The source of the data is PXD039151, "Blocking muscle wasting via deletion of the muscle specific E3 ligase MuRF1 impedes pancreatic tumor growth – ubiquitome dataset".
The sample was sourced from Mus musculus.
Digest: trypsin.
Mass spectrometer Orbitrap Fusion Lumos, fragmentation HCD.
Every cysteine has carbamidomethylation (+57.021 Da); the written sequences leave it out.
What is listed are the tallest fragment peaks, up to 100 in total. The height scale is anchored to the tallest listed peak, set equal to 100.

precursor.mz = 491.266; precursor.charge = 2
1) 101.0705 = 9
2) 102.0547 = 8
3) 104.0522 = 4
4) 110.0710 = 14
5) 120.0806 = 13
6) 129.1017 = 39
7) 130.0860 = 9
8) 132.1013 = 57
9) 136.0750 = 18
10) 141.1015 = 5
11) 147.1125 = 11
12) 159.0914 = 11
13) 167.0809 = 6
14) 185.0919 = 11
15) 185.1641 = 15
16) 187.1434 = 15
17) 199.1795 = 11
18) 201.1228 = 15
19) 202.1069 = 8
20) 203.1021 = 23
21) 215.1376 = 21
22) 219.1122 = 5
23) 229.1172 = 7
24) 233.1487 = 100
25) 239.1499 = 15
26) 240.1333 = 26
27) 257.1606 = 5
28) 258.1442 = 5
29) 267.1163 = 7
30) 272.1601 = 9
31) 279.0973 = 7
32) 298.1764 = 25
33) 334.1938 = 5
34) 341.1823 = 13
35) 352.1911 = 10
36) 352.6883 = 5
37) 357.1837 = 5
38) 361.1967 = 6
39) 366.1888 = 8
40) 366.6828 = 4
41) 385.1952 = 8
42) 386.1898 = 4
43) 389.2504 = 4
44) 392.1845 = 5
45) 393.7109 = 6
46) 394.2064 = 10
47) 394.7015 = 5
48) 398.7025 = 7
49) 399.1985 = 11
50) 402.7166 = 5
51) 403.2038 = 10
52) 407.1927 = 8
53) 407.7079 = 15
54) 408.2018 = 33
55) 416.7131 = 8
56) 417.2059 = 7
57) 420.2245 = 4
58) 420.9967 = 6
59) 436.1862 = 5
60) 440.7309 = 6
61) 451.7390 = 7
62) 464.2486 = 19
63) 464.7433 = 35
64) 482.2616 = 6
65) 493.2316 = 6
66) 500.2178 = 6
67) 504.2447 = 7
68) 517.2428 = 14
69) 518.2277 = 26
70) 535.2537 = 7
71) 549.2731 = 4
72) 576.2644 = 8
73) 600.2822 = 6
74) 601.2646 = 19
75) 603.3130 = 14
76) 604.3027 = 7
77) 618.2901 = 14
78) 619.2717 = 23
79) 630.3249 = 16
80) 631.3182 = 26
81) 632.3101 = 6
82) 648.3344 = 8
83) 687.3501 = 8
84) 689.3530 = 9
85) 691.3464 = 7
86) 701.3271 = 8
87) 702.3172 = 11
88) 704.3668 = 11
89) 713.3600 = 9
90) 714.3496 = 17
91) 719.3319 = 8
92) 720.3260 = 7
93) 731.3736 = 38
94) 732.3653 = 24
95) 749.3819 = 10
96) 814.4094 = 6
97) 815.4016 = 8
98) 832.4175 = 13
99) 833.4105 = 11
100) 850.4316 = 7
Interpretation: QKYDITTL
Reliability: very strong, 99%
PTMs: none; Elemental formula: C44H72N10O15; Matched intensity: 46%; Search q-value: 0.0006; Protein: Troponin T, fast skeletal muscle (Tnnt3, Q9QZ47); Residues: 238-245; Observed mass: 980.517 Da; Order taken from the database: Q1-K2
Explained peaks:
| m/z | ion |
|---|---|
| 101.0705 | a1 |
| 132.1013 | y1 |
| 136.0750 | imm. Y |
| 185.0919 | int(TT-18) |
| 201.1228 | int(DI-28) |
| 203.1021 | int(TT) |
| 215.1376 | y2-18 |
| 229.1172 | int(DI) |
| 233.1487 | y2 |
| 239.1499 | b2-18 |
| 240.1333 | b2-17 |
| 257.1606 | b2 |
| 279.0973 | int(YD) |
| 334.1938 | y3 |
| 366.1888 | b6-18(2+) |
| 366.6828 | b6-17(2+) |
| 403.2038 | b3-17 |
| 407.1927 | int(KYD) |
| 416.7131 | b7-18(2+) |
| 417.2059 | b7-17(2+) |
| 420.2245 | b3 |
| 482.2616 | parent-18(2+) |
| 493.2316 | int(YDIT) |
| 517.2428 | b4-18 |
| 518.2277 | b4-17 |
| 535.2537 | b4 |
| 630.3249 | b5-18 |
| 631.3182 | b5-17 |
| 648.3344 | b5 |
| 731.3736 | b6-18 |
| 732.3653 | b6-17 |
| 749.3819 | b6 |
| 832.4175 | b7-18 |
| 833.4105 | b7-17 |
| 850.4316 | b7 |